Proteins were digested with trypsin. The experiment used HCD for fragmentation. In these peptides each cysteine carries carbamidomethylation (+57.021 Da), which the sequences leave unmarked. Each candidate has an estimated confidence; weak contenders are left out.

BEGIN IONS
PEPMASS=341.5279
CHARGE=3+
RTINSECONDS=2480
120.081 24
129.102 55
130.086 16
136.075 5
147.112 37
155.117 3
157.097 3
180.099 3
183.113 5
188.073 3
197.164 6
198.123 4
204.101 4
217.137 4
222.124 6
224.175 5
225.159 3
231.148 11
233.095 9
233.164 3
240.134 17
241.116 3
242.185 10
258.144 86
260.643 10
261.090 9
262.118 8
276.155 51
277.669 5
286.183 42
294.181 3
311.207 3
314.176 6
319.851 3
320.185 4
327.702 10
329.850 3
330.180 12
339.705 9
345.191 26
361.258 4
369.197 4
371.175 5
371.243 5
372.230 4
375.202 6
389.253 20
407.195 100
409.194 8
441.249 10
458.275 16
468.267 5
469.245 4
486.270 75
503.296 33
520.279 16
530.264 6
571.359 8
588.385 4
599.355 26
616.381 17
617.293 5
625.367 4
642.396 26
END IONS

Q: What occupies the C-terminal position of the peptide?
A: K, lysine.

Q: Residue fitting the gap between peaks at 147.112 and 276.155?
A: The gap comes to 129.043. The residue that fits is glutamate (E), residue mass 129.043.

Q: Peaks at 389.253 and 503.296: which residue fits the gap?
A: Gap of 114.043 observed, consistent with residue mass 114.043 for asparagine (N).

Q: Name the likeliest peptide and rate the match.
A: KIFNLMEK (prob. 0.99)

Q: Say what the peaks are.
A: y1 147.11; y2 276.16; y3 407.20; y3^2 204.10; y4 520.28; y4^2 260.64; b2 242.19; b3 389.25; b4 503.30; b5 616.38; y1-H2O 129.10; y1-NH3 130.09; y2-H2O 258.14; y5-NH3 617.29; b2-H2O 224.18; b2-NH3 225.16; b3-H2O 371.24; b3-NH3 372.23; b4-NH3 486.27; b5-NH3 599.36; a3 361.26; a5 588.39; int. ME-CO 233.10; int. ME 261.09; int. FN 262.12; int. IFN 375.20; immonium F 120.08

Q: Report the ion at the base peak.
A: That peak, m/z 407.195, is y3: the last 3 residues (MEK), charge 1+.

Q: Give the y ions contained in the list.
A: y1, y2, y3 and y4.